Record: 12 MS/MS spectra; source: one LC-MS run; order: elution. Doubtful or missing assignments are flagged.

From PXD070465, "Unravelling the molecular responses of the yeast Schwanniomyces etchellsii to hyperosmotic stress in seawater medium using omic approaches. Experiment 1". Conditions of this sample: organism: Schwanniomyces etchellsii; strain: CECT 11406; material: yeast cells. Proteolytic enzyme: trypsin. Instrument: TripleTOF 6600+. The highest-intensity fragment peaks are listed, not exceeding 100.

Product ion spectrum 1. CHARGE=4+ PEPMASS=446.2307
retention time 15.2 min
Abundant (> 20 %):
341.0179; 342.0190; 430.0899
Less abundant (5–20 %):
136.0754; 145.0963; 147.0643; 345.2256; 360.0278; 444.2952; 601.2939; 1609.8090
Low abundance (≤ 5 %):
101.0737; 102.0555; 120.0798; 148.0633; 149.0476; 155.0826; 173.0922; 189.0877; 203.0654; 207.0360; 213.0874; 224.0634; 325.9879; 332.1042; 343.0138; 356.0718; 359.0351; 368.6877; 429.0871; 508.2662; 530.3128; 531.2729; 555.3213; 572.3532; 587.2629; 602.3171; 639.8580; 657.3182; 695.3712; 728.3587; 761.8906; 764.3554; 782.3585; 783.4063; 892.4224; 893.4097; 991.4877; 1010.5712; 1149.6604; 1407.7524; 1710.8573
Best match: ATSDEEAEKYKELIR
Match confidence: 0.90
Chemical formula: C76H124N20O29 | Calculated mass: 1780.8843 Da | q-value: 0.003 | Precursor neutral mass: 1780.894 Da
Assignments: E immonium at 102.0555, Y immonium at 136.0754, a2 at 145.0963, b2-H2O at 155.0826, b2 at 173.0922, y12+++ at 508.2662, y10++ at 639.8580, y11-H2O++ at 695.3712, y12++ at 761.8906, y9 at 1149.6604, y11 at 1407.7524, y13 at 1609.8090, y14 at 1710.8573

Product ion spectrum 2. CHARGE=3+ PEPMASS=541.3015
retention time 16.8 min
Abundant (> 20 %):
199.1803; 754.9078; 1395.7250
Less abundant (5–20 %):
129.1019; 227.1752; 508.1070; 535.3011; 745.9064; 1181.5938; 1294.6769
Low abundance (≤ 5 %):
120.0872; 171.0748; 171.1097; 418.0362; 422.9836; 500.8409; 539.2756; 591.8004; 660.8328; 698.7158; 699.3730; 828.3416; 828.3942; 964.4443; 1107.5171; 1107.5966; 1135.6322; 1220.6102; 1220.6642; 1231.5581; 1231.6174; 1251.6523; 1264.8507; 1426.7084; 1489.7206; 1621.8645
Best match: ILTLSNVRGESYAAK
Match confidence: 0.90
Chemical formula: C71H120N20O23 | Calculated mass: 1620.8835 Da | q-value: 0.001 | Precursor neutral mass: 1620.883 Da
Assignments: y1-H2O at 129.1019, a2 at 199.1803, b2 at 227.1752, prec-H2O+++ at 535.3011, y14-H2O++ at 745.9064, y14++ at 754.9078, y11 at 1181.5938, y12 at 1294.6769, y13 at 1395.7250

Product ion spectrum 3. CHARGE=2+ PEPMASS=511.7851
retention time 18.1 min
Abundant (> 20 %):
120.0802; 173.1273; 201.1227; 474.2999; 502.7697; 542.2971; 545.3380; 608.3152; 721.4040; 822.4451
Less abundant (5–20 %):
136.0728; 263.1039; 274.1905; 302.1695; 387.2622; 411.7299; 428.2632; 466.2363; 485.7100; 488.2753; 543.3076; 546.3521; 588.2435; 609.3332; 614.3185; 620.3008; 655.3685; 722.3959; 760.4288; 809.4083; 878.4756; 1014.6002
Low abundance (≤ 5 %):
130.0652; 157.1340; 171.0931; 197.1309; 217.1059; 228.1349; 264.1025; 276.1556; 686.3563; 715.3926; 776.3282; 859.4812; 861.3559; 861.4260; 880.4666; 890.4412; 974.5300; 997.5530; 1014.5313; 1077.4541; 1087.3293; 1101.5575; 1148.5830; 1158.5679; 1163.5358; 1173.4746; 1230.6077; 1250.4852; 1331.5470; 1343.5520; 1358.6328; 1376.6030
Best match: SITLGNVYR
Match confidence: 0.85
Chemical formula: C45H75N13O14 | Calculated mass: 1021.5556 Da | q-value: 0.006 | Precursor neutral mass: 1021.556 Da
Assignments: Y immonium at 136.0728, a2 at 173.1273, b2 at 201.1227, y4++ at 276.1556, b3 at 302.1695, y7++ at 411.7299, y5 at 608.3152, y6 at 721.4040, y7 at 822.4451

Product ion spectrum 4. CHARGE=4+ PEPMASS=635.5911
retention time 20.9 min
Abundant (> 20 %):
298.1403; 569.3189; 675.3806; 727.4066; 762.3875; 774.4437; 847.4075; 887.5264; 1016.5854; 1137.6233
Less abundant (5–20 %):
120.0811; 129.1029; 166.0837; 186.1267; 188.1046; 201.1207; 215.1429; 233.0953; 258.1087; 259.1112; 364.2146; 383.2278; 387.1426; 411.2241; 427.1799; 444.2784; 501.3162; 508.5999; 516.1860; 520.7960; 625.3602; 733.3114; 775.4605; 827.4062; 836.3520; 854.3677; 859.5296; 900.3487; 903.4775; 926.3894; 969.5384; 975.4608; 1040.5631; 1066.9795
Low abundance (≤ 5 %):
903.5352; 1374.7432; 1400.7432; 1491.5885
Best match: LREYLVIEQEEPAEIPETKPR
Match confidence: 0.90
Chemical formula: C113H183N29O37 | Calculated mass: 2538.3330 Da | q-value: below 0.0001 | Precursor neutral mass: 2538.335 Da
Assignments: int(EQ) at 258.1087, int(EPA) at 298.1403, y6++ at 364.2146, int(PAEI) at 411.2241, int(EEPA) at 427.1799, b7++ at 444.2784, y4 at 501.3162, y13+++ at 508.5999, y9++ at 520.7960, y10++ at 569.3189, b5 at 675.3806, y6 at 727.4066, y13++ at 762.3875, b6 at 774.4437, b7 at 887.5264, y8 at 969.5384, b8 at 1016.5854, y9 at 1040.5631, y10 at 1137.6233

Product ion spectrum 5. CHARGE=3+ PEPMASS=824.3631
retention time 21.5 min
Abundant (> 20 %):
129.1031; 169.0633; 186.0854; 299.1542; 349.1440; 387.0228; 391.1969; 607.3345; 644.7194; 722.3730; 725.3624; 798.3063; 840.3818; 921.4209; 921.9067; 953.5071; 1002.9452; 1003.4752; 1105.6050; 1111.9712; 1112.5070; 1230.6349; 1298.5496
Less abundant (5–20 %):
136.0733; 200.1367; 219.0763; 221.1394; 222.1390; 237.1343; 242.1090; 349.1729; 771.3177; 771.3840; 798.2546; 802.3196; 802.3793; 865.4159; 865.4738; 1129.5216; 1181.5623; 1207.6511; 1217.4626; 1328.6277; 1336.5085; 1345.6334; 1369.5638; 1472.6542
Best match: FTSMYYAMMDQDHKDPTVYK
Match confidence: 0.90
Chemical formula: C110H159N25O34S3 | Calculated mass: 2470.0643 Da | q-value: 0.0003 | Precursor neutral mass: 2470.067 Da
Assignments: y1-H2O at 129.1031, Y immonium at 136.0733, y5 at 607.3345, y6 at 722.3730, b13-H2O++ at 802.3196, y15++ at 921.4209, y16++ at 1002.9452, y18++ at 1111.9712, y10 at 1230.6349, y11-NH3 at 1328.6277, y11 at 1345.6334

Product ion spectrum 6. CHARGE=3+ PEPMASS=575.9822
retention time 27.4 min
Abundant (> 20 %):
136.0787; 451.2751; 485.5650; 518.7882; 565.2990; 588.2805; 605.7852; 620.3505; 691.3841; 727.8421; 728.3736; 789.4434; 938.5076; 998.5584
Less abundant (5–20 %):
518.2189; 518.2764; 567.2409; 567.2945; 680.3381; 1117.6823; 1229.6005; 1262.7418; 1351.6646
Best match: IPTPGPGAPPIYNYIR
Match confidence: 0.90
Chemical formula: C82H124N20O21 | Calculated mass: 1724.9250 Da | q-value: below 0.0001 | Precursor neutral mass: 1724.925 Da
Assignments: y3 at 451.2751, y8++ at 518.2764, y4 at 565.2990, b7 at 620.3505, b8 at 691.3841, y5 at 728.3736, y7 at 938.5076, b11 at 998.5584

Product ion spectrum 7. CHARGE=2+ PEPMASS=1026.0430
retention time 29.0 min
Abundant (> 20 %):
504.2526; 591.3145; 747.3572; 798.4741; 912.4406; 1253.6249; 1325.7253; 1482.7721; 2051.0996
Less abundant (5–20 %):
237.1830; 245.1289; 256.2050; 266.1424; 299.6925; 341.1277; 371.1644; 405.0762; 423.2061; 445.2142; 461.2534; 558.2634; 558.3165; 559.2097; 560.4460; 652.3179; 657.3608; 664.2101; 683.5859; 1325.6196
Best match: INTIKDLNNIFSSPEFAK
Match confidence: 0.60
Precursor neutral mass: 2050.071 Da
Assignments: y5 at 591.3145, y7-H2O at 747.3572, b7 at 798.4741, y8 at 912.4406, y11 at 1253.6249

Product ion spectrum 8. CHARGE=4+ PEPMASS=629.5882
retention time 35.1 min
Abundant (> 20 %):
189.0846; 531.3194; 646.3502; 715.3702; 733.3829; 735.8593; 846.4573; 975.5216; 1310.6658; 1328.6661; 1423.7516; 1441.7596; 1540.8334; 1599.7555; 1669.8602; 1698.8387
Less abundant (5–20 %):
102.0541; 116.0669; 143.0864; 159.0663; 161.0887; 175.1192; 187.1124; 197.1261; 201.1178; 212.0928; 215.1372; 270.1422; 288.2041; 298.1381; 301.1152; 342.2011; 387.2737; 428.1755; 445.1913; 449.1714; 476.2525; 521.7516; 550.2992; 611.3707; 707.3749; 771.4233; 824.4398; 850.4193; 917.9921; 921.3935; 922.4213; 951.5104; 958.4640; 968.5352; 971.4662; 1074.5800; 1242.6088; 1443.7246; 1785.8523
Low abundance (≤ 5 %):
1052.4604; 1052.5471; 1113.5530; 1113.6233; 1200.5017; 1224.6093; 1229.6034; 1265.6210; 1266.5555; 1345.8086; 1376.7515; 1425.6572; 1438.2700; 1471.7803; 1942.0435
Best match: ARPTIFHQFETLVELSDGSVIR
Match confidence: 0.99
Chemical formula: C113H179N31O34 | Calculated mass: 2514.3231 Da | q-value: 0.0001 | Precursor neutral mass: 2514.324 Da
Assignments: E immonium at 102.0541, y1 at 175.1192, int(TI-H2O) at 197.1261, int(TI) at 215.1372, y2 at 288.2041, int(LVE) at 342.2011, y3 at 387.2737, int(ELSD) at 445.1913, b8++ at 476.2525, y5 at 531.3194, y6 at 646.3502, y7-H2O at 715.3702, y7 at 733.3829, y8 at 846.4573, b8 at 951.5104, y9 at 975.5216, y10 at 1074.5800, b11-H2O at 1310.6658, b11 at 1328.6661, b12-H2O at 1423.7516, b12 at 1441.7596, b13 at 1540.8334, b14 at 1669.8602

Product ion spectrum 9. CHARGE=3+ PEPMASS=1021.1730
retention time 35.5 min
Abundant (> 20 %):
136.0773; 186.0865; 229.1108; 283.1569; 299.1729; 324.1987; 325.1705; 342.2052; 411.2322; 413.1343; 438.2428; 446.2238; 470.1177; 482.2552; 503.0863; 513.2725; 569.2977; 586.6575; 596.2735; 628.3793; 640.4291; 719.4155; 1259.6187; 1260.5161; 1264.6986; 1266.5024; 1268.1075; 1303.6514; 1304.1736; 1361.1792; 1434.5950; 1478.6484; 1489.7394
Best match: DLINAVLSDAGEHGENYSSTAVVASSVLSR
Match confidence: 0.60
Precursor neutral mass: 3060.497 Da
Assignments: Y immonium at 136.0773, int(INA) at 299.1729, b3 at 342.2052, b4-H2O at 438.2428, y7 at 719.4155, y25-NH3++ at 1259.6187, y25++ at 1268.1075, y26++ at 1303.6514

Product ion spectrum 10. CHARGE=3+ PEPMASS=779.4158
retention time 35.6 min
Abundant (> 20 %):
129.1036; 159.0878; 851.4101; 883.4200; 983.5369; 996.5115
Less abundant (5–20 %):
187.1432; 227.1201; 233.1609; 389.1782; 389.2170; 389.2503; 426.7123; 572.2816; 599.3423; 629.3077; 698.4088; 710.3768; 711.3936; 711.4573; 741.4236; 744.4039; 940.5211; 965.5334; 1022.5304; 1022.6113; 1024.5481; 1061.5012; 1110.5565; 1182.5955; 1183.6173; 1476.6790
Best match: FLQQQVPVTIWLYEQTQSK
Match confidence: 0.90
Chemical formula: C109H166N26O31 | Calculated mass: 2335.2212 Da | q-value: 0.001 | Precursor neutral mass: 2335.226 Da
Assignments: y1-H2O at 129.1036, a2 at 233.1609, b3 at 389.2170, b6 at 744.4039, y7 at 883.4200, b8 at 940.5211, y8 at 996.5115, b9-NH3 at 1024.5481, y9 at 1182.5955

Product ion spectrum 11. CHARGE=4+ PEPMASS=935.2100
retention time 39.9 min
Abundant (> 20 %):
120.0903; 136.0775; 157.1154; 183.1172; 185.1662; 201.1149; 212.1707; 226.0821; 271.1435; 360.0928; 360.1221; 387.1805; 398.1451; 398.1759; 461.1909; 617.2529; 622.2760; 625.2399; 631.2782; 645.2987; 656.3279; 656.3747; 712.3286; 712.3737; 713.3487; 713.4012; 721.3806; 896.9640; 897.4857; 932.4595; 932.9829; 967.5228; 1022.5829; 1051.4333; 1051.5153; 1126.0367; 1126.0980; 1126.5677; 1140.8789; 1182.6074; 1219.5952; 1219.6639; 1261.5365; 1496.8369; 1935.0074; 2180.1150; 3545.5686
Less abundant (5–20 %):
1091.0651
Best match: ENATSNIC(cam)TAQALLANMAAMYAVYHGAEGLKNIAR
Match confidence: 0.60
Precursor neutral mass: 3736.811 Da
Assignments: Y immonium at 136.0775, b2-H2O at 226.0821, b6 at 617.2529, b7-H2O at 712.3286, y16++ at 896.9640, y21++ at 1126.0367, y22++ at 1182.6074, b12 at 1261.5365, y18 at 1935.0074, y20 at 2180.1150

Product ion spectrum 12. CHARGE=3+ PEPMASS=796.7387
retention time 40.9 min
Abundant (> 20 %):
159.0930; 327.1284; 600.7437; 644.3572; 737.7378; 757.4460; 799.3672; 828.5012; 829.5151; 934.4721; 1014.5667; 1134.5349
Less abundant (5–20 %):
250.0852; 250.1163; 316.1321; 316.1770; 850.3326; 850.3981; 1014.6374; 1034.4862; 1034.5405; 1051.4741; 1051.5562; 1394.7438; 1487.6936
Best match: NYTSYAVYNNAIWALGEIAVR
Match confidence: 0.60
Precursor neutral mass: 2387.194 Da
Assignments: W immonium at 159.0930, a2 at 250.1163, y7 at 757.4460, b7 at 799.3672, y8 at 828.5012, y9 at 1014.5667